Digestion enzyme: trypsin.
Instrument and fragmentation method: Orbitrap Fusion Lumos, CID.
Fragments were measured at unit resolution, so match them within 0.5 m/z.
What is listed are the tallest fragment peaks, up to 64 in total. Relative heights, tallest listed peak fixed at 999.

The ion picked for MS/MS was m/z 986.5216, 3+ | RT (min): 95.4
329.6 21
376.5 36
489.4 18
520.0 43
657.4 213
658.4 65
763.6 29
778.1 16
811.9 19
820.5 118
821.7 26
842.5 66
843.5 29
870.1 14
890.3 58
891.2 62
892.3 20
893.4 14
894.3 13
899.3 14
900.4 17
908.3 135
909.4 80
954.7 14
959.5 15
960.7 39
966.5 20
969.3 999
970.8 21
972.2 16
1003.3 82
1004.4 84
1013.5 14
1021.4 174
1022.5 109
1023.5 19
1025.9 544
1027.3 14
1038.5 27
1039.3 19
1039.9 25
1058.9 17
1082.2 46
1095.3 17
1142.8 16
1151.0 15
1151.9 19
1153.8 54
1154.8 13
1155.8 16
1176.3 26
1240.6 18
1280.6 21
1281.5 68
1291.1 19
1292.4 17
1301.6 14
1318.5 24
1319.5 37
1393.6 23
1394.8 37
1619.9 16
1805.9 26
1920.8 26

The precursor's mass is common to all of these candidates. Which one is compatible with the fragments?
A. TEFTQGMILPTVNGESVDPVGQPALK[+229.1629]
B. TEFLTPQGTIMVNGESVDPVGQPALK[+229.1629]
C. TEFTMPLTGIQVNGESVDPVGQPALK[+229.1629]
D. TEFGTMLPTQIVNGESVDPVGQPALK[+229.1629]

A, that is, TEFTQGMILPTVNGESVDPVGQPALK[+229.1629]. Matches among the b and y ions: 20 for A, 13 for B, 14 for C and 13 for D.

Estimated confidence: very strong
Fragment ions: 376.5 is y1, 520.0 is y8++, 657.4 is y4, 658.4 is y4 M+1, 763.6 is y13++, 820.5 is y14++, 842.5 is y6, 843.5 is y6 M+1, 890.3 is b8-H2O, 891.2 is b8-NH3, 892.3 is b8-NH3 M+1, 908.3 is b8, 909.4 is b8 M+1, 969.3 is y17++, 1003.3 is b9-H2O, 1004.4 is b9-NH3, 1021.4 is b9, 1022.5 is b9 M+1, 1025.9 is y18++, 1038.5 is y8, 1082.2 is y19++, 1153.8 is y9, 1154.8 is y9 M+1, 1176.3 is y21++, 1318.5 is b12